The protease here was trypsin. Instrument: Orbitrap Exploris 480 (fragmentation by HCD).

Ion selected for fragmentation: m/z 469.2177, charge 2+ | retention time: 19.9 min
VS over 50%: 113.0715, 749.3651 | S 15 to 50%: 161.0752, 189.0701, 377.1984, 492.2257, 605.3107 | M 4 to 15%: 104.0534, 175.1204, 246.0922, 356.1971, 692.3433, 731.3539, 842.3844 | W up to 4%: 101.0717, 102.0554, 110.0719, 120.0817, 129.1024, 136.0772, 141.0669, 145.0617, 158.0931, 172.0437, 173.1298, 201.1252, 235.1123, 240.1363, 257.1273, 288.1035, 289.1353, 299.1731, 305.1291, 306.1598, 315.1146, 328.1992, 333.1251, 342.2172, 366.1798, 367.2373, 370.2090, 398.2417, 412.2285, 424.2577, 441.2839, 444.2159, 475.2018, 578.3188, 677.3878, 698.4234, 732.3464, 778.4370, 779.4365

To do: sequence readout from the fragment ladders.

The precursor is at m/z 469.2177, its charge is 2+, and its neutral mass is 936.421 Da.

Here is the y series, read from the C-terminus and starting from water plus a proton (19.018):
y1 175.1204: +156.1026 = R
y2 306.1598: +131.0394 = M
y3 377.1984: +71.0386 = A
y4 492.2257: +115.0273 = D
y5 605.3107: +113.0850 = L/I
y6 692.3433: +87.0326 = S
y7 749.3651: +57.0218 = G
Last y ion to whole peptide (MH+): 188.06 = possibly G + M, or S + T (order not shown)

b series, read from the N-terminus, beginning at a proton (1.007):
b2 189.0701: +188.0628 = possibly G + M, or S + T (order not shown)
b3 246.0922: +57.0221 = G
b4 333.1251: +87.0329 = S

From these steps alone: [188.0628]GSLDAMR. Leu and Ile weigh the same, so both are written L.

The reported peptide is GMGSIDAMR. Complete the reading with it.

188.0628: GM, 188.062 by calculation
The peptide's calculated mass is 936.416 Da.

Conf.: almost certain, 99%
Interpreted peaks:
175.1204 y1
306.1598 y2
377.1984 y3
492.2257 y4
605.3107 y5
692.3433 y6
749.3651 y7
189.0701 b2
246.0922 b3
333.1251 b4
158.0931 y1-NH3
289.1353 y2-NH3
475.2018 y4-NH3
731.3539 y7-H2O
366.1798 y7-H2O++
315.1146 b4-H2O
161.0752 a2
305.1291 a4
145.0617 int GS
173.1298 int SI-CO
201.1252 int SI
104.0534 imm M
Likely interfering peptide: QGLSLETVSDKTK/3 at m/z 469.26, with b3 299.1731, y5 578.3188, y6 677.3878, y7 778.4370